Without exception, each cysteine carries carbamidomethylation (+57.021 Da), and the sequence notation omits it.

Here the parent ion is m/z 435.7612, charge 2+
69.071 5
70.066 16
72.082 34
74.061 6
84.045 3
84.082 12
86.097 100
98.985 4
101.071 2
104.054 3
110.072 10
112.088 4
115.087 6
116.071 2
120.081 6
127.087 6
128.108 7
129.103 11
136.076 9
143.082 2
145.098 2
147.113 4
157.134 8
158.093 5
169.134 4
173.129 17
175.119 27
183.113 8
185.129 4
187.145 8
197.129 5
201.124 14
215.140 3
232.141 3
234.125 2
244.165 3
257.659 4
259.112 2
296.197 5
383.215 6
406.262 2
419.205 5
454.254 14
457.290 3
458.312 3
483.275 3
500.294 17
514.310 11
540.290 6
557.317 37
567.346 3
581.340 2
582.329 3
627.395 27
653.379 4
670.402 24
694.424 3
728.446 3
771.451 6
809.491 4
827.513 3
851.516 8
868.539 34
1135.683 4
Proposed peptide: VTLGPK[+43.0058]GR, probability 90%
PTMs: carbamylation on K6; Elemental formula: C37H67N13O11; Theoretical neutral mass: 869.5083 Da; Precursor error: -0.5 ppm; Bonds covered: 6 of 7; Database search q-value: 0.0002; Observed mass: 869.508 Da; Stretches of unproven order: P5-K6
Ions assigned:
imm(P)	70.07
imm(V)	72.08
imm(T)	74.06
imm(L/I)	86.10
imm(R-NH3)	112.09
y1-NH3	158.09
a2	173.13
y1	175.12
b2-H2O	183.11
TL-CO internal	187.15
TL-H2O internal	197.13
b2	201.12
TL internal	215.14
y2	232.14
b3-H2O	296.20
y4	500.29
y5-NH3	540.29
y5	557.32
y6-NH3	653.38
y6	670.40
y7	771.45

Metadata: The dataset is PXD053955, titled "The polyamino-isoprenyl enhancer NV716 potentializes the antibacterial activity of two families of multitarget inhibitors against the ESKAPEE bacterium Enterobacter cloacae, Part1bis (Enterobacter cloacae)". The sample was obtained from Enterobacter cloacae. The sample: strain: ATCC 23355; material: cell lysate; extract: streptavidin enrichment of click-labelled proteins. Digestion enzyme: trypsin. Spectra from Q Exactive Plus. Peaks come from MaxQuant's processed lists, in which most multiply charged fragments are given as 1+.